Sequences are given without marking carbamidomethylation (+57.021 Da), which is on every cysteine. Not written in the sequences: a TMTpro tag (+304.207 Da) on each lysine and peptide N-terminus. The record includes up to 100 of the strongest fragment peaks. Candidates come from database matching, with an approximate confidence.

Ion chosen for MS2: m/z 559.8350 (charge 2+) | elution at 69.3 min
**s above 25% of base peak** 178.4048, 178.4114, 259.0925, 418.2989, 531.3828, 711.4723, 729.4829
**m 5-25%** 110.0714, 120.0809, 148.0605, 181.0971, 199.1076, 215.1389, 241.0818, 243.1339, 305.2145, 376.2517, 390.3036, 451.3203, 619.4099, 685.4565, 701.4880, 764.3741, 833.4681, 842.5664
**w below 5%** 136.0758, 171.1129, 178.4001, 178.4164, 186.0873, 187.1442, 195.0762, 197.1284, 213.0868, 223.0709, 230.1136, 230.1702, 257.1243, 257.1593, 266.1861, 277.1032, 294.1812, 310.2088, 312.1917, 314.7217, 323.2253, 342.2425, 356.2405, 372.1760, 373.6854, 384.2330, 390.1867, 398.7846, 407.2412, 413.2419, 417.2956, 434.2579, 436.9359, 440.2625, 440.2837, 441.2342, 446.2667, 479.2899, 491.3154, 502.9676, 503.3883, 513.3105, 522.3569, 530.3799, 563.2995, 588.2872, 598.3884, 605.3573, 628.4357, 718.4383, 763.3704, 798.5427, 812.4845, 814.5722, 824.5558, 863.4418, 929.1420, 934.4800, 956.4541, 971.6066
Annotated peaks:
  148.0605 y(1)
  171.1129 internal PT-28
  181.0971 internal PT-18
  187.1442 internal TL-28
  197.1284 internal TL-18
  199.1076 internal PT
  215.1389 internal TL
  243.1339 internal LE
  259.0925 y(2)-18
  277.1032 y(2)
  294.1812 internal IPT-18
  305.2145 cleaved tag
  312.1917 internal IPT
  372.1760 y(3)-18
  390.1867 y(3)
  390.3036 a(1)
  418.2989 b(1)
  441.2342 internal PTLE
  503.3883 a(2)
  531.3828 b(2)
  588.2872 y(5)
  628.4357 b(3)
  701.4880 a(4)
  711.4723 b(4)-18
  729.4829 b(4)
  814.5722 a(5)
  824.5558 b(5)-18
  842.5664 b(5)
  971.6066 b(6)
Candidates:
1) IIPTLEE - high, 90%
PTMs: only the fixed ones
Precursor mass error: -0.1 ppm
Share of listed intensity explained: 64%
Bond coverage: 6 of 6
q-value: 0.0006
Stretches of unproven order: none

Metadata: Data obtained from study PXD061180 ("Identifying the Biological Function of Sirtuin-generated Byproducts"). The sample analysed here came from Homo sapiens. The sample: strain: HCT116; material: cell lysate; extract: soluble fraction after 48-58 °C heat gradient; multiplexed treatments: water control, O-acetyl-ADP-ribose, ADP-ribose, nicotinamide, NAD, AMP (1 mM each). Digestion protease: trypsin. Measured on Orbitrap Fusion Lumos (HCD).